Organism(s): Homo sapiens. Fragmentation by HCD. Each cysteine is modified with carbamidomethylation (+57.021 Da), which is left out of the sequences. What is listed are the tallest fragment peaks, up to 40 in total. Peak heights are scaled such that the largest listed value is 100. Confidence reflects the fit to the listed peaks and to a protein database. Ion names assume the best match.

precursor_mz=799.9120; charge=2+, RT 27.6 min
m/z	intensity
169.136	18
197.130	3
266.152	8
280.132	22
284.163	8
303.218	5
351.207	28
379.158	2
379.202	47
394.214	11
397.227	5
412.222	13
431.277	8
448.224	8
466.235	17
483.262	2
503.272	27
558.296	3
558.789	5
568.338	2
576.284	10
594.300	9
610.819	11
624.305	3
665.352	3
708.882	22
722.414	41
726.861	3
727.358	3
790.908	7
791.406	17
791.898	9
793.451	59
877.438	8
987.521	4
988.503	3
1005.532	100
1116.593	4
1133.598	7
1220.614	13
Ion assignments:
169.136 → int(PV-CO)
197.130 → int(PV)
266.152 → int(PVS-H2O)
280.132 → b3
284.163 → int(PVS)
303.218 → y2
351.207 → a4
379.202 → b4
397.227 → y7(2+)
412.222 → int(PVSQ)
431.277 → y3
448.224 → b5-H2O
466.235 → b5
503.272 → y9(2+)
558.296 → y10-H2O(2+)
558.789 → y10-NH3(2+)
568.338 → y4
576.284 → b6-H2O
594.300 → b6
610.819 → y11(2+)
624.305 → int(PVSQPD)
708.882 → y13(2+)
722.414 → y6
726.861 → b14(2+)
727.358 → b14(2+) M+1
790.908 → prec-H2O(2+)
791.406 → prec-NH3(2+)
793.451 → y7
987.521 → y9-H2O
988.503 → y9-NH3
1005.532 → y9
1133.598 → y10
1220.614 → y11
Proposed peptides:
1) [Gln->pyro-Glu]-QAPVSQPDAPGHQRK | 0.99
Molecular formula: C68H107N23O22
Precursor mass error: +8.3 ppm
Protein's organism: Homo sapiens
Residues whose order the peaks leave open: Q1-A2, P7-D8, P10-G11